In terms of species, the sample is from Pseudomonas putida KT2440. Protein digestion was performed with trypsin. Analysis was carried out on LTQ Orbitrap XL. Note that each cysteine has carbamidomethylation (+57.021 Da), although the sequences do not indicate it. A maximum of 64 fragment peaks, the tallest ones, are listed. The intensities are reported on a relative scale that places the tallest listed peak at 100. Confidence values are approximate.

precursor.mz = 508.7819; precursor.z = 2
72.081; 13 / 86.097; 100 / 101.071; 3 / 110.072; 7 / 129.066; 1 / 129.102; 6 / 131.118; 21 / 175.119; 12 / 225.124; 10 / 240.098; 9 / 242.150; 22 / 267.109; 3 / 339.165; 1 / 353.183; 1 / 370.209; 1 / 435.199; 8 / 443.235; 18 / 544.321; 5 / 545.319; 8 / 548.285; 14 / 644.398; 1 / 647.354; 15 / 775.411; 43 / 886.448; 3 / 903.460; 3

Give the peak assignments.
- y_1+ +R, 175.119
- y_3+ +ME, 435.199
- y_4+ +L, 548.285
- y_5+ +V, 647.354
- y_6+ +Q, 775.411
- y_7+ +Q, 903.460
- b_2+ +IQ, 242.150
- b_3+ +Q, 370.209
- y_7-NH3+, 886.448
- y_7-H2O++, 443.235
- b_2-NH3+, 225.124
- b_3-NH3+, 353.183
- imm V, 72.081
- imm L/I, 86.097
- imm Q, 101.071

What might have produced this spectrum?
- IQQVLMER (confidence 99%)

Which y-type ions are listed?
y1, y3, y4, y5, y6 and y7.

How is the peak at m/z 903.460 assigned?
That peak, m/z 903.460, is y_7+: the last 7 residues (QQVLMER), charge 1+.

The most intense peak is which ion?
m/z 86.097 is imm L/I: the immonium ion of leucine or isoleucine.